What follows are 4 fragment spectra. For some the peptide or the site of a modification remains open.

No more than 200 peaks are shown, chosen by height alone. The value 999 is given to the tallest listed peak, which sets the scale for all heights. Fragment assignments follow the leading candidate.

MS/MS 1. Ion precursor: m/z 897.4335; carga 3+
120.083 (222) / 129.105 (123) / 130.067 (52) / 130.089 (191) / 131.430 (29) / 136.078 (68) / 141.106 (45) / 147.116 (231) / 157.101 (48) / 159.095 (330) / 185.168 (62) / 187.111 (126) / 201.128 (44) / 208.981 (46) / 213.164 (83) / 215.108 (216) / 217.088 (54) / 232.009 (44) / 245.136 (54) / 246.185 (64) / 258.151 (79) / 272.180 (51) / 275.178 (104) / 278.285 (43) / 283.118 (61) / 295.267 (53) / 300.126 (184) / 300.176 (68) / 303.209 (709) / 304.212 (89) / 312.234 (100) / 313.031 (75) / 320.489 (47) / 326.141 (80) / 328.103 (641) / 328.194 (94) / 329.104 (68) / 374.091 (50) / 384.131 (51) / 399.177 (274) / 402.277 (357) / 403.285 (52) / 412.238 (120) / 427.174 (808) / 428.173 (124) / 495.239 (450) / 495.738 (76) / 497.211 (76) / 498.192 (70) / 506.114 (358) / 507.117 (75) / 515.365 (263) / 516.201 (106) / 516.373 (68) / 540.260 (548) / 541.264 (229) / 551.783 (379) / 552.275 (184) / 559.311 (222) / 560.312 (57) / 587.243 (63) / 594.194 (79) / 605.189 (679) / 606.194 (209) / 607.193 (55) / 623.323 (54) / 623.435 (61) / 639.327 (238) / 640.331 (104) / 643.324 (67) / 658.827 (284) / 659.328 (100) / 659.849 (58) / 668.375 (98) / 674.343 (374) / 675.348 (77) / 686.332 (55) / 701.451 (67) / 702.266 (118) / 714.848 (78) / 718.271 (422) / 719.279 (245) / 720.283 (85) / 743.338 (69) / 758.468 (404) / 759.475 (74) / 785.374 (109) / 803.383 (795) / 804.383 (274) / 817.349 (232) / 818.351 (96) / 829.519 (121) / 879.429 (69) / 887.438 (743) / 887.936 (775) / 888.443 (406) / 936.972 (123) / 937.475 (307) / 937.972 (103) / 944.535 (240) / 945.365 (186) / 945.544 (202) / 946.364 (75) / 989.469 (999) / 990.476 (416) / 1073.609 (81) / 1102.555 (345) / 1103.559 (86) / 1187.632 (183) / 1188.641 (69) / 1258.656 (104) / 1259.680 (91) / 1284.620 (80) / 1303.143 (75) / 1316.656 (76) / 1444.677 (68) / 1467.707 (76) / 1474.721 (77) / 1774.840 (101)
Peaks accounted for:
803.383	y6
658.827	y10++
804.383	y6 M+1
147.116	y1
120.083	immonium F
412.238	y3
659.328	y10++ M+1
Match: [Acetyl]-REDVKMVGEKC[Carbamidomethyl]DVLWEDFHQK
Probability: 45%
Alternatives: TVSC[Carbamidomethyl]VEEC[Carbamidomethyl]TLLHKSERAEEEGVK 10%
The evidence is split between these peptides.

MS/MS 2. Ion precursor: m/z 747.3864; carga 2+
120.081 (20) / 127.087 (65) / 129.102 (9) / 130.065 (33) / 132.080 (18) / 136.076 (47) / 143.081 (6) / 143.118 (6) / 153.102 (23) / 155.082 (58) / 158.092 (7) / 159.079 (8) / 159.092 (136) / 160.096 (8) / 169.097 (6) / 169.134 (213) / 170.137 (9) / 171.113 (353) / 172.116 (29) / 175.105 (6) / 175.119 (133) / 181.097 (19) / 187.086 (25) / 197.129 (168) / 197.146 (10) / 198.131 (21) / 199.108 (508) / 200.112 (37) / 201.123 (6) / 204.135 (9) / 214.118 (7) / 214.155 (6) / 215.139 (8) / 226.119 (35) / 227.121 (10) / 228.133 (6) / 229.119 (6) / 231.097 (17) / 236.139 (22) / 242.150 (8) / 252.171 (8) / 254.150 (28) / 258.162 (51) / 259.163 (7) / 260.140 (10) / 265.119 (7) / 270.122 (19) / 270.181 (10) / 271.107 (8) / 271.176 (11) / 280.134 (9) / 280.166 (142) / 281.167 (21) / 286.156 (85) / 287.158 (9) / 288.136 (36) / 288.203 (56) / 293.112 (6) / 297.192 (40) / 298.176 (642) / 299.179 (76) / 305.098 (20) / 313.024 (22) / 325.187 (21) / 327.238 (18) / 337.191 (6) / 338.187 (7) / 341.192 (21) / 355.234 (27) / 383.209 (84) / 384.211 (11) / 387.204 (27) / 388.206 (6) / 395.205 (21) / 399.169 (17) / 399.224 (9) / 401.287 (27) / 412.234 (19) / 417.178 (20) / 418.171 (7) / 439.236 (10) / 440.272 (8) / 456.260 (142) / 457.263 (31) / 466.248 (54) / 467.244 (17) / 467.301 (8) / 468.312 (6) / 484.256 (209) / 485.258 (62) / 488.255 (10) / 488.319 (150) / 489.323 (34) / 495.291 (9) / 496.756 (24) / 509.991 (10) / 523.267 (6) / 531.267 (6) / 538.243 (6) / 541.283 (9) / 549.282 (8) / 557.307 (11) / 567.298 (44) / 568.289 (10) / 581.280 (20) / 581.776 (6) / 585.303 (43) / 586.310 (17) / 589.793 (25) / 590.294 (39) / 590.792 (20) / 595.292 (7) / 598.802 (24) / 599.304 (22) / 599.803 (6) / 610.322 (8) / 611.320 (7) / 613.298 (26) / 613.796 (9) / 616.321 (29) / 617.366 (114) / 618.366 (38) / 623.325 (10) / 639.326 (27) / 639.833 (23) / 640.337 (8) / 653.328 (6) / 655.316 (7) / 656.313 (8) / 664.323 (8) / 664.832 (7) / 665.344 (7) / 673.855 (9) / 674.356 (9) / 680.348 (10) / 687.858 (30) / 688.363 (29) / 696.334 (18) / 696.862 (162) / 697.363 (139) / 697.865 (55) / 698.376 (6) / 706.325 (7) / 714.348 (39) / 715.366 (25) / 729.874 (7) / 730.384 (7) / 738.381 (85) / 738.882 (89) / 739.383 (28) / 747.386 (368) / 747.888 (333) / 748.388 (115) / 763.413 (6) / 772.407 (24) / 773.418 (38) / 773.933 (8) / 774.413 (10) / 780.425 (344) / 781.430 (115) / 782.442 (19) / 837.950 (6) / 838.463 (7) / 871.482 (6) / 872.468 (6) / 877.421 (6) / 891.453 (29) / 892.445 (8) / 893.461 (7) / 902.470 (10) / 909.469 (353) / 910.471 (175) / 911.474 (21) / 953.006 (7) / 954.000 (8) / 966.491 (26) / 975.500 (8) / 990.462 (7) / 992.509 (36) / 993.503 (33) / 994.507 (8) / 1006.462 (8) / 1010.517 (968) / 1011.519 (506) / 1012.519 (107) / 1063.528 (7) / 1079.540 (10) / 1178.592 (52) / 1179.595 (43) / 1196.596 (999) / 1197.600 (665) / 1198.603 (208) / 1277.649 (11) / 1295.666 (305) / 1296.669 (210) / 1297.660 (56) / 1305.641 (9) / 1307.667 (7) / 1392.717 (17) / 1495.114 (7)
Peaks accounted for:
1196.596	y9
1010.517	y8
1197.600	y9 M+1
298.176	b3
199.108	b2
1011.519	y8 M+1
747.386	p++
909.469	y7
171.113	a2
780.425	y6
747.888	p++ M+1
1295.666	y10
169.134	int(PV-CO)
1296.669	y10 M+1
484.256	b4
1198.603	y9 M+2
910.471	y7 M+1
197.129	int(PV)
696.862	y11++
488.319	y4
280.166	b3-H2O
456.260	a4
697.363	y11++ M+1
159.092	immonium W
175.119	y1
781.430	y6 M+1
748.388	p++ M+2
617.366	y5
1012.519	y8 M+2
738.882	p-H2O++ M+1
286.156	int(VW)
738.381	p-H2O++
383.209	int(PVW)
299.179	b3 M+1
485.258	b4 M+1
288.203	y2
697.865	y11++ M+2
466.248	b4-H2O
1178.592	y9-H2O
258.162	int(VW-CO)
136.076	immonium Y
567.298	b5-H2O
585.303	b5
1179.595	y9-H2O M+1
590.294	y9-NH3++
714.348	b6
618.366	y5 M+1
200.112	b2 M+1
992.509	y8-H2O
288.136	int(WT)
489.323	y4 M+1
457.263	a4 M+1
687.858	y11-H2O++
172.116	a2 M+1
891.453	y7-H2O
688.363	y11-H2O++ M+1
739.383	p-H2O++ M+2
387.204	int(VWT)
401.287	y3
639.326	y10-H2O++
613.298	int(PVWTE)
589.793	y9-H2O++
496.756	y8-H2O++
598.802	y9++
639.833	y10-H2O++ M+1
599.304	y9++ M+1
281.167	b3-H2O M+1
911.474	y7 M+2
198.131	int(PV) M+1
417.178	int(WTE)
590.792	y9-NH3++ M+1
181.097	b2-H2O
270.122	int(WT-H2O)
696.334	b6-H2O
1392.717	y11
231.097	int(TE)
399.169	int(WTE-H2O)
586.310	b5 M+1
557.307	a5
384.211	int(PVW) M+1
271.176	y2-NH3
1277.649	y10-H2O
260.140	int(WT-CO)
270.181	a3
170.137	int(PV-CO) M+1
287.158	int(VW) M+1
1006.462	b8
892.445	y7-NH3
640.337	y10-H2O++ M+2
160.096	immonium W M+1
158.092	y1-NH3
265.119	int(EY-CO)
259.163	int(VW-CO) M+1
388.206	int(VWT) M+1
599.803	y9++ M+2
293.112	int(EY)
201.123	int(SI)
Match: TPVWTEYESILR
Probability: 99%
Monoisotopic mass: 1492.7562 Da | From protein: Fucose mutarotase (FUOM, A2VDF0) | Location: 92-103 | Species: Homo sapiens

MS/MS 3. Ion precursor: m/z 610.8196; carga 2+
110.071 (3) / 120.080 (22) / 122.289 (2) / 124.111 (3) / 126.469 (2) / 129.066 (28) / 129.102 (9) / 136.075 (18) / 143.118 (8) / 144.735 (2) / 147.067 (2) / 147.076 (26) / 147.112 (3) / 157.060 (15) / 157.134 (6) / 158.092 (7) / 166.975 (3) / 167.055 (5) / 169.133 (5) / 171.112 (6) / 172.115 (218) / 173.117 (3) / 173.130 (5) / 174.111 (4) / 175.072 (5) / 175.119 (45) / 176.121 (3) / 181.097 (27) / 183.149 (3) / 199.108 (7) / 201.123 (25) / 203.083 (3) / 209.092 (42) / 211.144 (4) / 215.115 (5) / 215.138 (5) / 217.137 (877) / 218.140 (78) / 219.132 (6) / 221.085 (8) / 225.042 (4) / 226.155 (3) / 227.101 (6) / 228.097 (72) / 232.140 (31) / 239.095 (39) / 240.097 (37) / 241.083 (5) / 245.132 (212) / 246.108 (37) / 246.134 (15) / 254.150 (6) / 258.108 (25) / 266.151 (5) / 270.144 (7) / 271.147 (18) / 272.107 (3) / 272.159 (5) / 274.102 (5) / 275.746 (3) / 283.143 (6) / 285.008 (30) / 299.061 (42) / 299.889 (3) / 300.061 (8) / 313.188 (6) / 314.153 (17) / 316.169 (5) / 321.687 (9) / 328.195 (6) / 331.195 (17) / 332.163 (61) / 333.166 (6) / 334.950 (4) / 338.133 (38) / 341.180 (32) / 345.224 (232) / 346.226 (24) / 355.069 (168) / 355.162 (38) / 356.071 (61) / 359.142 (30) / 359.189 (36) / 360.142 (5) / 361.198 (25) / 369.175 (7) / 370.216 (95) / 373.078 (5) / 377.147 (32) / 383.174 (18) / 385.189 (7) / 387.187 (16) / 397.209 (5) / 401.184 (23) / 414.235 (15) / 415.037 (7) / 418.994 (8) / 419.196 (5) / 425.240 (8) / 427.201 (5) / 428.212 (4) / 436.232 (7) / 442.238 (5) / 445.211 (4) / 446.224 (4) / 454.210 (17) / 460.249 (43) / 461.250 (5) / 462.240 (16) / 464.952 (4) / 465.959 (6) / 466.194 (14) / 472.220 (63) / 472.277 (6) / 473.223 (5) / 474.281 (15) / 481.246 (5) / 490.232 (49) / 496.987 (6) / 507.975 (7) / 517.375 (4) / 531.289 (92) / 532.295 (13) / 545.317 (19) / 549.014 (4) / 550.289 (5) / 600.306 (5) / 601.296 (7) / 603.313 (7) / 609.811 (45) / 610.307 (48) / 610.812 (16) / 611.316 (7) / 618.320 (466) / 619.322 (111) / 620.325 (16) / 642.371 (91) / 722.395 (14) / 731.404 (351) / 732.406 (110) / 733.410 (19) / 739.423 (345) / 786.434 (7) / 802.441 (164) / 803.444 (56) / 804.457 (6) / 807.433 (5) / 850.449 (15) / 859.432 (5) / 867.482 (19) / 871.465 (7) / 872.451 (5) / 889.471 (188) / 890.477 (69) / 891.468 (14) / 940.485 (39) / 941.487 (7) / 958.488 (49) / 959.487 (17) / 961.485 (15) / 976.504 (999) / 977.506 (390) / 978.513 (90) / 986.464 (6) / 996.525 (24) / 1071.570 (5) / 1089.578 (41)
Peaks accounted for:
976.504	y10
217.137	a2
618.320	y6
977.506	y10 M+1
731.404	y7
345.224	y3
245.132	b2
889.471	y9
802.441	y8
619.322	y6 M+1
732.406	y7 M+1
531.289	y5
978.513	y10 M+2
218.140	a2 M+1
228.097	int(SSA-H2O)
890.477	y9 M+1
472.220	b5-H2O
332.163	b3
803.444	y8 M+1
958.488	y10-H2O
490.232	b5
175.119	y1
460.249	y4
1089.578	y11
246.108	int(SSA)
359.189	int(ISSA)
232.140	y2
147.076	int(SS-CO)
201.123	int(IS)
346.226	y3 M+1
401.184	b4-H2O
733.410	y7 M+2
314.153	b3-H2O
959.487	y10-H2O M+1
387.187	int(ISAD)
620.325	y6 M+2
462.240	a5
157.060	int(SS-H2O)
246.134	b2 M+1
532.295	y5 M+1
143.118	int(LG-CO)
603.313	b6
436.232	y9-H2O++
158.092	y1-NH3
601.296	y6-NH3
871.465	y9-H2O
333.166	b3 M+1
328.195	y3-NH3
254.150	int(SAI-H2O)
171.112	int(LG)
872.451	y9-NH3
1071.570	y11-H2O
175.072	int(SS)
274.102	int(SAD)
272.159	int(SAI)
215.115	y2-NH3
473.223	b5-H2O M+1
419.196	b4
173.130	int(IS-CO)
461.250	y4 M+1
442.238	y4-H2O
600.306	y6-H2O
176.121	y1 M+1
Match: MISSAISADLGR
Probability: 99%
Monoisotopic mass: 1219.6231 Da | From protein: Sugar phosphate exchanger 3 (SLC37A3, Q8NCC5) | Location: 401-412 | Species: Homo sapiens

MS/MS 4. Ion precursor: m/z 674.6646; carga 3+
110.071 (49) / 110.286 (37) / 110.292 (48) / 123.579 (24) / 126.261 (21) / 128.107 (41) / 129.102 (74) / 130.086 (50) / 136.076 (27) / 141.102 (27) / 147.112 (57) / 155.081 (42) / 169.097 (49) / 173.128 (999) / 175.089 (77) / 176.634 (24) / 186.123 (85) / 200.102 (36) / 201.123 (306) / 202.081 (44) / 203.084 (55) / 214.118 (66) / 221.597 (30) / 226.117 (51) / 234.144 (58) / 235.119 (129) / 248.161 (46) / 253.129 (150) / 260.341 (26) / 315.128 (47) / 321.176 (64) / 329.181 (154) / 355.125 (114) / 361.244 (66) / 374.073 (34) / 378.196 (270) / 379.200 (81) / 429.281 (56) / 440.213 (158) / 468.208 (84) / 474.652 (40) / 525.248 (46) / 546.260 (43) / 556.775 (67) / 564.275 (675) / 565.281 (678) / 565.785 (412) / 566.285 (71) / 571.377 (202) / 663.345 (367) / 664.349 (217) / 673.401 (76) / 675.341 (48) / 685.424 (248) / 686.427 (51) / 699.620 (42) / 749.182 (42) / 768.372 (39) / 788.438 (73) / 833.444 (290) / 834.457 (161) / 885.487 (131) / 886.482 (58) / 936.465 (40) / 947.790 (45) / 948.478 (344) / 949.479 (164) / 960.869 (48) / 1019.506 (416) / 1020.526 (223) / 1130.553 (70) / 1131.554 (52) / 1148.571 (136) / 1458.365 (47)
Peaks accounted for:
173.128	int(SI-CO)
565.281	y11-H2O++
564.275	y5
1019.506	y10
565.785	y11-H2O++ M+1
663.345	y6
948.478	y9
201.123	int(SI)
833.444	y8
378.196	y4
664.349	y6 M+1
949.479	y9 M+1
329.181	int(SIQ)
379.200	y4 M+1
129.102	y1-H2O
566.285	y11-H2O++ M+2
1130.553	y11-NH3
321.176	y3
234.144	y2
147.112	y1
1131.554	y11-NH3 M+1
130.086	y1-NH3
315.128	int(QAD)
546.260	y5-H2O
200.102	int(QA)
Match: EEC[Carbamidomethyl]VRSIQADGLVWGSSK isolated at M+1
Probability: 90%
Monoisotopic mass: 2019.9684 Da | From protein: Elongation factor 1-beta (EEF1B2, P24534) | Location: 159-176 | Species: Homo sapiens

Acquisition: Derived from Homo sapiens. Fragmented by HCD.